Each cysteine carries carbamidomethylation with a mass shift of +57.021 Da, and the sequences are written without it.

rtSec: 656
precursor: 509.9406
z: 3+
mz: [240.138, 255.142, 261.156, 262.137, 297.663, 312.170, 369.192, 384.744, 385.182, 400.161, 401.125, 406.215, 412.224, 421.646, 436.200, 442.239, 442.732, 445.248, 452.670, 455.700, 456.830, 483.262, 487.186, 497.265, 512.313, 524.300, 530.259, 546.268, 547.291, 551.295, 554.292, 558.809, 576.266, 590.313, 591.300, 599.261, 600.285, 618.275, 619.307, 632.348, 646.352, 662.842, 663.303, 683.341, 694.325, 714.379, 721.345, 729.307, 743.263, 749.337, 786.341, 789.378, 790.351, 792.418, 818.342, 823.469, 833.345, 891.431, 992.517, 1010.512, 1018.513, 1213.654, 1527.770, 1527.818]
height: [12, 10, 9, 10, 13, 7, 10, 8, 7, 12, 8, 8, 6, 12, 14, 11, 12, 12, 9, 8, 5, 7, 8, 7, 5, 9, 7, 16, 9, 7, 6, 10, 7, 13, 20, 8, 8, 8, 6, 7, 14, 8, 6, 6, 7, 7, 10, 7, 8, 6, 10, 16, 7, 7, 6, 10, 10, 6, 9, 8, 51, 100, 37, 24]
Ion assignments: 261.16 is y3, 406.22 is b8²⁺, 412.22 is b4, 483.26 is b5, 530.26 is y6-NH3, 547.29 is y6, 554.29 is b6, 558.81 is y12²⁺, 590.31 is b12-NH3²⁺, 646.35 is y7, 662.84 is b14²⁺, 683.34 is b7, 1213.65 is y13, 1527.82 is prec
Rank 1: DAKPAAEKAVQSAGGK (99%)
Molecular formula: C64H110N20O23 | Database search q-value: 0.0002 | Taxon: Caulobacter vibrioides | Peptide ends: one end was not made by the enzyme | Order not shown by the fragments: D1-K3, Q11-A13, G15-K16

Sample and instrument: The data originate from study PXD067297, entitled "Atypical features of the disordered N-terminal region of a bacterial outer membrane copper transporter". Source organism: Caulobacter vibrioides NA1000. Experimental condition: strain: NA1000; medium: PYE. Peptides were produced with trypsin as the protease. Measured on timsTOF Pro.